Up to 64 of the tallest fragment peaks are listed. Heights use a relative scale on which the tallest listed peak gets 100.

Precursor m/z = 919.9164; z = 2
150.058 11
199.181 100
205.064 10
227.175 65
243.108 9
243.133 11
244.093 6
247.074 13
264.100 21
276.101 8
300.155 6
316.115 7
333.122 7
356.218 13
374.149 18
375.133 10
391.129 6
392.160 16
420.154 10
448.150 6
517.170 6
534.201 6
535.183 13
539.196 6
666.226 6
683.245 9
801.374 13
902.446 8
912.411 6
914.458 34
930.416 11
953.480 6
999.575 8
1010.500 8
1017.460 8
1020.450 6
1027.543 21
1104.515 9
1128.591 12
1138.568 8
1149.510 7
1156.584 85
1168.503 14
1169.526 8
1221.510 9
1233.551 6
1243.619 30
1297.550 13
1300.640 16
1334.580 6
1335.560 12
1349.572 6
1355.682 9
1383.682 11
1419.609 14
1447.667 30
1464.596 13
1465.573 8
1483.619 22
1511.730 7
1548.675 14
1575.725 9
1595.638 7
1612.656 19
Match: LLEGEESRLESGM[Oxidation]QNM
Match confidence: 99%
Other candidates: none
Formula: C73H123N21O30S2
Monoisotopic mass: 1837.8186 Da
Error: -0.2 ppm
Matched intensity: 78%
Bonds covered: 12 of 15
Protein: Keratin, type II cytoskeletal 8 (KRT8, P05787)
Residues: 394-409
Organism: Homo sapiens
Order taken from the database: G4-E5, S7-R8
Fragment annotation: 150.058 = y1; 199.181 = a2; 205.064 = internal GM[Oxidation]; 227.175 = b2; 243.108 = internal QN; 243.133 = internal LE; 247.074 = y2-NH3; 264.100 = y2; 276.101 = internal M[Oxidation]Q; 300.155 = internal LEG; 316.115 = internal EGE; 333.122 = internal GM[Oxidation]Q; 356.218 = b3; 374.149 = y3-H2O; 375.133 = y3-NH3; 392.160 = y3; 420.154 = internal SGM[Oxidation]Q; 539.196 = y4; 666.226 = y6-NH3; 683.245 = y6; 914.458 = b8; 1027.543 = b9; 1104.515 = y10-CH4SO; 1128.591 = a10; 1138.568 = b10-H2O; 1156.584 = b10; 1168.503 = y10; 1233.551 = y11-CH4SO; 1243.619 = b11; 1297.550 = y11; 1300.640 = b12; 1383.682 = b13-CH4SO; 1419.609 = y13-CH4SO; 1447.667 = b13; 1483.619 = y13; 1511.730 = b14-CH4SO; 1575.725 = b14; 1595.638 = y14-NH3; 1612.656 = y14

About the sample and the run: This sample is of Homo sapiens origin. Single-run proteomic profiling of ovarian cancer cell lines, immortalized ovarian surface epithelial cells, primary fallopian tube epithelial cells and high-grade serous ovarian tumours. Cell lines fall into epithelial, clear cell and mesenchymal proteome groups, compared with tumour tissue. The sample: material: high-grade serous ovarian tumour tissue; clinical group: high-grade serous ovarian cancer. How were the ions fragmented? By HCD.